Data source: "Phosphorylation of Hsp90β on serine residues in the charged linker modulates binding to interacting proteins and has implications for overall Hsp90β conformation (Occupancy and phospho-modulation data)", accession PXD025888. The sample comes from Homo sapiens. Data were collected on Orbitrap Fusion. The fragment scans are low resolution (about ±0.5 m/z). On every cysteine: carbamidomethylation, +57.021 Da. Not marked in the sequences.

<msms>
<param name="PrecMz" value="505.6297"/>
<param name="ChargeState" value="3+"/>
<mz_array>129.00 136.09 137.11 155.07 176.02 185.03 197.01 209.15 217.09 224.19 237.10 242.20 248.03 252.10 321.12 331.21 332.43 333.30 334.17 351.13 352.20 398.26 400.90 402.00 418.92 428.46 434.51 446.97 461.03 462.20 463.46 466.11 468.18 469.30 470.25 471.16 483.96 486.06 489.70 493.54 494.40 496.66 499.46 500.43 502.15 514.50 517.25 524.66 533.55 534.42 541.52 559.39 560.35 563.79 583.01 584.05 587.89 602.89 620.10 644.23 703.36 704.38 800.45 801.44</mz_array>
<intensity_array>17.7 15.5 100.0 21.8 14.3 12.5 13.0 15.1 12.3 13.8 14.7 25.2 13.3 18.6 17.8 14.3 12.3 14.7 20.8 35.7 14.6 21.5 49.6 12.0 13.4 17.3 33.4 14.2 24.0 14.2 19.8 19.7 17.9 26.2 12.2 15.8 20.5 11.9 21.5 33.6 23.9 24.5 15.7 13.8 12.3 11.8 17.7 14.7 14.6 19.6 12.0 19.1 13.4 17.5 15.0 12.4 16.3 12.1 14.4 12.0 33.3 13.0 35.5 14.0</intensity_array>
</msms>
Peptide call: VNHVEK(+8.01)PPK(+8.01)VESK(+8.01) (99%)
Theoretical neutral mass: 1513.8679 Da | Error: -0.4 ppm | Share of listed intensity explained: 34% | Bond coverage: 8 of 12 | Protein: Microtubule-associated protein 1B (MAP1B, P46821) | Order not fixed by the main ion series: V1-N2, E5-K6, P8-K9, V10-E11
Fragment assignments: 155.07 [y1], 242.20 [y2], 470.25 [y4], 703.36 [y6], 800.45 [y7], 400.90 [y7(2+)], 533.55 [y9(2+)], 583.01 [y10(2+)], 434.51 [y11(3+)], 351.13 [b3], 176.02 [b3(2+)], 137.11 [y1-H2O], 704.38 [y6 M+1], 801.44 [y7 M+1]